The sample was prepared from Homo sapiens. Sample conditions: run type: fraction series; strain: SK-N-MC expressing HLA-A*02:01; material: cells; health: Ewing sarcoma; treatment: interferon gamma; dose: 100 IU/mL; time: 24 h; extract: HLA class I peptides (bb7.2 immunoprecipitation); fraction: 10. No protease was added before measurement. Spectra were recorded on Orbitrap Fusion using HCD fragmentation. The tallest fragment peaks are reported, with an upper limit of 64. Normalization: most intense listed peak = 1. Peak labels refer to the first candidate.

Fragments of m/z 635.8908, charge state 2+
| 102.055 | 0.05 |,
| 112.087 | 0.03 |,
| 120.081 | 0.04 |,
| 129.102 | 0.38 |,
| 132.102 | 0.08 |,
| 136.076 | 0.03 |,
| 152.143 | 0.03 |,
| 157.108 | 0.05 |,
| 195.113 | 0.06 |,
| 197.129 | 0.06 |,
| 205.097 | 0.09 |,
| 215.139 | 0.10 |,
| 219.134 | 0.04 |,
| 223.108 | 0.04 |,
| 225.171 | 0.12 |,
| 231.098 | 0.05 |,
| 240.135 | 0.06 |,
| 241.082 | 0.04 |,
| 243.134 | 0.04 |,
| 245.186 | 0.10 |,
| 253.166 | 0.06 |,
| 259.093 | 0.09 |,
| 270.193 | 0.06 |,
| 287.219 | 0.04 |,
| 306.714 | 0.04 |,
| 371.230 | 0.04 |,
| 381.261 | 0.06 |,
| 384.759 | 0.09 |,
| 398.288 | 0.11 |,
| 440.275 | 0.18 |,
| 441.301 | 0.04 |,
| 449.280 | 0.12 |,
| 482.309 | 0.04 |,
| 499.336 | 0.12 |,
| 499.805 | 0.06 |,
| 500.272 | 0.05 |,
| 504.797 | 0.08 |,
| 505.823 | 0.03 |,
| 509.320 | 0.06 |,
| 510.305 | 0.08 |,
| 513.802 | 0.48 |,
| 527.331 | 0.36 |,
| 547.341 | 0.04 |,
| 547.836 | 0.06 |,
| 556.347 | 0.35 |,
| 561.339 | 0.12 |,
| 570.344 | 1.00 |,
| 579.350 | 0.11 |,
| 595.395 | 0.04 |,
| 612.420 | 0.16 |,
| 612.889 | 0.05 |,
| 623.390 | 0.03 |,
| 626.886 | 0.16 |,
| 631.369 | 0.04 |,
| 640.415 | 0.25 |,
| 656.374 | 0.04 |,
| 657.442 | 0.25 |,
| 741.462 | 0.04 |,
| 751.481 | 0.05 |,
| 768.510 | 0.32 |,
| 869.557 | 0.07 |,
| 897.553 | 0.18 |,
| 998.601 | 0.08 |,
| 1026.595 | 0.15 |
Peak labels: 132.102 y1, 245.186 y2, 631.369 y5, 270.193 b2, 398.288 b3, 527.331 b4, 640.415 b5, 768.510 b6, 384.759 b6^2, 897.553 b7, 449.280 b7^2, 1026.595 b8, 513.802 b8^2, 570.344 b9^2, 253.166 b2-17, 381.261 b3-17, 509.320 b4-18, 510.305 b4-17, 623.390 b5-17, 751.481 b6-17, 440.275 b7-18^2, 504.797 b8-18^2, 561.339 b9-18^2, 499.336 a4, 612.420 a5, 869.557 a7, 998.601 a8, 626.886 precursor-18^2, 215.139 internal EI-28, 231.098 internal EE-28, 241.082 internal EE-18, 243.134 internal EI, 259.093 internal EE, 371.230 internal LKE, 500.272 internal EIKE, 102.055 imm(E), 112.087 imm(R-17)
Suggested sequence: RLKEIKEELL
Probability: 0.99
PTMs: none | Molecular formula: C57H103N15O17 | Mass error: +1.1 ppm | Intensity explained: 70% | Bonds covered: 8 of 9 | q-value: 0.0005 | Observed mass: 1269.767 Da | Order not shown by the fragments: R1-L2